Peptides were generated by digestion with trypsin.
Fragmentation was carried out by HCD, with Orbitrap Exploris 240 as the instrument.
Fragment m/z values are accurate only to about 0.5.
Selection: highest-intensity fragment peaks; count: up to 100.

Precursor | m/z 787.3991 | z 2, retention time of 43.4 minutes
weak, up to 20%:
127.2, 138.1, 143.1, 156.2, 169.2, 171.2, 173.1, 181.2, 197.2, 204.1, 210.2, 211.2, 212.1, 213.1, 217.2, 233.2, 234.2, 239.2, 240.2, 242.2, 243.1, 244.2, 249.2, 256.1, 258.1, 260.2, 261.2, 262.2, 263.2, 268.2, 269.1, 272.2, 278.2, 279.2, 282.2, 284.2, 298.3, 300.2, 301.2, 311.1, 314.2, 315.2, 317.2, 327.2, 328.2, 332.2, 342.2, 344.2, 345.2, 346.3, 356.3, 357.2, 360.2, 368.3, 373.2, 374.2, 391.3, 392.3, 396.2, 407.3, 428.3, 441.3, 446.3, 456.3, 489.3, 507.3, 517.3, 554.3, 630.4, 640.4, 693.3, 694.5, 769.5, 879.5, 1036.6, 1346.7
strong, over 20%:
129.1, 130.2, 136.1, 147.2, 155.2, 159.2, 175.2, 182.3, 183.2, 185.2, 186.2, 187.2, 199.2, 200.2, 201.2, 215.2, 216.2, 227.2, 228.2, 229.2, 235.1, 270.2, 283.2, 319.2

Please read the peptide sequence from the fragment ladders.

The precursor at m/z 787.3991 with charge 2+ has a neutral mass of 1572.784 Da.

y ladder from the C-terminus, baseline water + proton = 19.018:
y1 147.2: +128.2 = K/Q
y2 260.2: +113.0 = L/I
y3 317.2: +57.0 = G
y4 446.3: +129.1 = E
y5 517.3: +71.0 = A
y6 630.4: +113.1 = L/I
y 1036.6: +406.2 = an open gap
y 1346.7: +310.1 = possibly F + Y, or M(+15.99) + Y (order not shown)
Last y ion to whole peptide (MH+): 227.1 = possibly A + R, or K/Q + V, or L/I + N (order not shown)

Starting from a proton (1.007), the b series reads from the N-terminus:
b2 228.2: +227.2 = possibly A + R, or K/Q + V, or L/I + N (order not shown)
b3 391.3: +163.1 = Y

Between the cleavages of b 391.3 and y 1036.6, by the precursor mass: 146.9 = F

So far the sequence reads {227.2}YF{406.2}LAEGL(K/Q), with masses in place of the unread parts. Any L could be I.

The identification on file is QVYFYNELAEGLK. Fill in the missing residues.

- QV: calculated 227.127, observed 227.2
- YNE: calculated 406.149, observed 406.2
Peptide mass: 1572.782 Da (calculated).

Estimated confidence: very high
Assigned peaks: y1 (147.2) | y2 (260.2) | y3 (317.2) | y4 (446.3) | y5 (517.3) | y6 (630.4) | y9 (1036.6) | y11 (1346.7) | b2 (228.2) | b3 (391.3) | y1-H2O (129.1) | y2-H2O (242.2) | y3-NH3 (300.2) | b2-H2O (210.2) | b2-NH3 (211.2) | b3-H2O (373.2) | a2 (200.2) | y4-H2O or y8-H2O++ (428.3) | Y immonium (136.1)